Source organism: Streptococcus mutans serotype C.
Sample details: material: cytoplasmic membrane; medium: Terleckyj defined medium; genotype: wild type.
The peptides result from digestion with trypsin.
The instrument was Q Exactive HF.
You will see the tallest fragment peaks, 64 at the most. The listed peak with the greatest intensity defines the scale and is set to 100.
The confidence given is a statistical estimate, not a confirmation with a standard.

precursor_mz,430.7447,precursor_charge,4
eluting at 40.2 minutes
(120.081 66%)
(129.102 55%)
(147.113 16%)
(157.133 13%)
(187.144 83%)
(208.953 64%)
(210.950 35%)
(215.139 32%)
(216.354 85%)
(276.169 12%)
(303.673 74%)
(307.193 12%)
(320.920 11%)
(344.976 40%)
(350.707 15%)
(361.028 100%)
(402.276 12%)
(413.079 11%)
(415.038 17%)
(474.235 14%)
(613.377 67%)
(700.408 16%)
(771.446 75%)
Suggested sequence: FKSMQITLASPNKVR (90%)
Elemental formula: C76H130N22O21S
Error: -0.3 ppm
Bond coverage: 5 of 14
Protein: DNA-directed RNA polymerase subunit beta' (rpoC, Q8DS47)
Taxon: Streptococcus mutans
Order not shown by the fragments: F1-K2, S3-L8, P11-N12, K13-R15
Fragment ions: 402.276: y3 | 613.377: y5 | 307.193: y5^2 | 700.408: y6 | 350.707: y6^2 | 771.446: y7 | 276.169: b2 | 474.235: int MQIT | 120.081: Imm-F